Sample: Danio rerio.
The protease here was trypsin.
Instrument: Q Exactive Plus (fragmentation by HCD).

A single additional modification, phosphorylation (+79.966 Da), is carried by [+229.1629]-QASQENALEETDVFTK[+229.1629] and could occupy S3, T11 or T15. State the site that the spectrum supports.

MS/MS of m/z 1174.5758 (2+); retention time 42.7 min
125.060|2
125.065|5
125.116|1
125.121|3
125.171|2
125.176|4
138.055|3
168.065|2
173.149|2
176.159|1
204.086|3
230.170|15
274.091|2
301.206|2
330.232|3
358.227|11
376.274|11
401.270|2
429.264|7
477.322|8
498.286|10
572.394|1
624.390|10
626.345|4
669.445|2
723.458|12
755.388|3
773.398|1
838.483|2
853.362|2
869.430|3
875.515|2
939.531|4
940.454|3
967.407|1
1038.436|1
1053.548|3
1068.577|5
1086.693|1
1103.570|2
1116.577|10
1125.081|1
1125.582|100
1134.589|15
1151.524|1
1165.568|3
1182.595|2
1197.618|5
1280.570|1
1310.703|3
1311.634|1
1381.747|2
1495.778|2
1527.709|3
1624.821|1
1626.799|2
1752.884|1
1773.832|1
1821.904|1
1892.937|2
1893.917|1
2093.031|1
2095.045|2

S3 is the modified position, so the peptide reads [+229.1629]-QAS[+79.9663]QENALEETDVFTK[+229.1629]. For y6 at 939.531, y7 at 1068.577 and y8 at 1197.618, S3 gives a match and placement on T11 gives none. The signal assigned to y2 at 477.322, y3 at 624.390 and y4 at 723.458 is compatible with S3 and not with T15.

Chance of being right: 0.99
Peak annotations:
ion	m/z
whole tag	230.170
a1	330.232
b1	358.227
y1	376.274
a2	401.270
b2	429.264
y2	477.322
b3-98	498.286
y3	624.390
b4-98	626.345
y4	723.458
b5-98	755.388
y5	838.483
b5	853.362
b6-98	869.430
y6	939.531
b6	967.407
b7	1038.436
b8-98	1053.548
y7	1068.577
parent-98^2	1125.582
b8	1151.524
parent-18^2	1165.568
b9-98	1182.595
y8	1197.618
b9	1280.570
y9	1310.703
b10-98	1311.634
y10	1381.747
y11	1495.778
b12-98	1527.709
y12	1624.821
y13	1752.884
b14-98	1773.832
y14-98	1821.904
y15-98	1892.937